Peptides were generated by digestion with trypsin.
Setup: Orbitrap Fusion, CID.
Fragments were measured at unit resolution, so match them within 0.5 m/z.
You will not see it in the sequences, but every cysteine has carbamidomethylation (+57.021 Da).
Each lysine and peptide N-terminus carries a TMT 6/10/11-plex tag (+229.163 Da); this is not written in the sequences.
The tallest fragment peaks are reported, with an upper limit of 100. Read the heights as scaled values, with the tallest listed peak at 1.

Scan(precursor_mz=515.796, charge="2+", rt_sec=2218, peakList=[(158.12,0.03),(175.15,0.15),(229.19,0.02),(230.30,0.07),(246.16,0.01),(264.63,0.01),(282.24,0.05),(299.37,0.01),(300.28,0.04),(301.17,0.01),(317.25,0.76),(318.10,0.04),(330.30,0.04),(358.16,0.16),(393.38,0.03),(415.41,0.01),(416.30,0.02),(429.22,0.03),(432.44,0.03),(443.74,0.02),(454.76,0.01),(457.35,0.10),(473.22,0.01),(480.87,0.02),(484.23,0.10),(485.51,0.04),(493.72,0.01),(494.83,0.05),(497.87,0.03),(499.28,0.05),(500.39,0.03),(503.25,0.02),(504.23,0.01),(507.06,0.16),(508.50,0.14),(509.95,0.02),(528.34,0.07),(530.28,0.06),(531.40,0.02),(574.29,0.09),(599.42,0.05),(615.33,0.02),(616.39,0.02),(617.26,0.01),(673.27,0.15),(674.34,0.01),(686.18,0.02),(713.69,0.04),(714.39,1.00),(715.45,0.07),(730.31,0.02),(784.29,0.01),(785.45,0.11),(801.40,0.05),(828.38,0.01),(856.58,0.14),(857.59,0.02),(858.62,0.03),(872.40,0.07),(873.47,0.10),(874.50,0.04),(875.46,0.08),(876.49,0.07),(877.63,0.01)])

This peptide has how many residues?
Residue count: 8.

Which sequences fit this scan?
QVAADAAR
Match probability: 0.99

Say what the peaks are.
m/z 714.39: b5
m/z 317.25: y3
m/z 507.06: prec-H2O^2+
m/z 358.16: b1
m/z 673.27: y7
m/z 175.15: y1
m/z 856.58: b7
m/z 785.45: b6
m/z 457.35: b2
m/z 574.29: y6
m/z 715.45: b5 13C
m/z 528.34: b3
m/z 599.42: b4
m/z 330.30: a1
m/z 300.28: y3-NH3
m/z 158.12: y1-NH3
m/z 429.22: a2
m/z 503.25: y5
m/z 229.19: y2-NH3
m/z 857.59: b7 13C
m/z 246.16: y2
m/z 674.34: y7 13C

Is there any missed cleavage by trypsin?
Zero missed sites.

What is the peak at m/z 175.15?
You are looking at y1 at m/z 175.15, which corresponds to the last residue (R), charge 1+.